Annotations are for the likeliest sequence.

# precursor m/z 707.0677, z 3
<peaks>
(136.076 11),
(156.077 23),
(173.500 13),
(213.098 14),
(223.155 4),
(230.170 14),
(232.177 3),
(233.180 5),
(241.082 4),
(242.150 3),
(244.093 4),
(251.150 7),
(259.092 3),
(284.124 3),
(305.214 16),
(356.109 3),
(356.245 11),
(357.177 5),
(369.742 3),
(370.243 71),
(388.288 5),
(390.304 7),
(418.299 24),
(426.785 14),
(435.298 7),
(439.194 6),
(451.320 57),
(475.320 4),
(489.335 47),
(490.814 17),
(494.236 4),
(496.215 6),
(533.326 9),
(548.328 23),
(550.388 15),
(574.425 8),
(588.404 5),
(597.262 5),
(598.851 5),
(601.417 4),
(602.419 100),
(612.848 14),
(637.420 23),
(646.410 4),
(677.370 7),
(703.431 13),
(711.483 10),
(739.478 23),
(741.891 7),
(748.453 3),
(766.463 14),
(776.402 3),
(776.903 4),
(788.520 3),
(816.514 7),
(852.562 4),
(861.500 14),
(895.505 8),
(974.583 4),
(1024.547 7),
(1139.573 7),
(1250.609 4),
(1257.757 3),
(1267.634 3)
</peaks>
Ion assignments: 602.419 [b3]; 370.243 [b4^2]; 451.320 [y1]; 489.335 [b2]; 418.299 [b1]; 739.478 [b4]; 548.328 [b7^2]; 637.420 [y3]; 490.814 [b6^2]; 305.214 [intact tag]; 550.388 [y2]; 426.785 [b5^2]; 612.848 [b8^2]; 766.463 [y4]; 711.483 [a4]; 574.425 [a3]; 895.505 [y5]; 390.304 [a1]; 677.370 [b9^2]; 1024.547 [y6]; 1139.573 [y7]; 741.891 [b10^2]; 251.150 [LH internal]; 357.177 [LQD internal]; 852.562 [b5]; 223.155 [LH-28 internal]; 244.093 [QD internal]; 494.236 [HLQD internal]; 776.903 [b11-18^2 iso1]; 241.082 [EE-18 internal]; 1250.609 [y8-17]; 259.092 [EE internal]; 1267.634 [y8]; 748.453 [y4-18]; 776.402 [b11-18^2]; 242.150 [LQ internal]
Top candidate: (tmtpro)-LALHLQDEEESVK(tmtpro)
Conf.: 99%
Calculated mass: 2118.1818 Da
Precursor error: -0.2 ppm
Bond coverage: 12 of 12
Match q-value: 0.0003
Taxon: Rattus norvegicus

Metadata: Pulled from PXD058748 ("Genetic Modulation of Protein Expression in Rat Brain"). Derived from Rattus norvegicus. Sample conditions: material: whole brain. Enzyme: trypsin. The instrument in this experiment was Orbitrap Fusion; ions were fragmented by HCD.